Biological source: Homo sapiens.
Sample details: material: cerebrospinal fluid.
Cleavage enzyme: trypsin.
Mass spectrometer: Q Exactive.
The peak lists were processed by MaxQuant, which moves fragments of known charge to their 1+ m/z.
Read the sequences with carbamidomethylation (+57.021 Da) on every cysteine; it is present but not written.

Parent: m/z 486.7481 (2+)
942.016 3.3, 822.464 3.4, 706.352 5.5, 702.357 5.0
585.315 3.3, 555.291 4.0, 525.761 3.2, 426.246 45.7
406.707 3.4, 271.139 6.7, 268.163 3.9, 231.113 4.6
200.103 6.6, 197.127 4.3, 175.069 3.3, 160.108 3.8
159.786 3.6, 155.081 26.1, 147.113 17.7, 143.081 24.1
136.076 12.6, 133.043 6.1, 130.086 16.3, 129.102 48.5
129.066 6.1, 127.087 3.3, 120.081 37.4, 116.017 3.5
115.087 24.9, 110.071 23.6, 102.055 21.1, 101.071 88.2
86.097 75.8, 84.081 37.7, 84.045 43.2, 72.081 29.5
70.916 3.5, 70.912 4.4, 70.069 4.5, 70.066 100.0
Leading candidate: AAQFEPPGR
Assignment confidence: 0.98
Alternative assignments: none close
Modified residues: none
Elemental formula: C43H65N13O13
Calculated mass: 971.4825 Da
Share of listed intensity explained: 52%
Cleavages seen: 4 of 8
Marked peaks: y4+ 426.246, y5+ 555.291, y6+ 702.357, b2+ 143.081, b3+ 271.139, y7-H2O++ 406.707, a2+ 115.087, imm. P 70.066, imm. E-H2O 84.045, imm. Q 101.071, imm. E 102.055, imm. F 120.081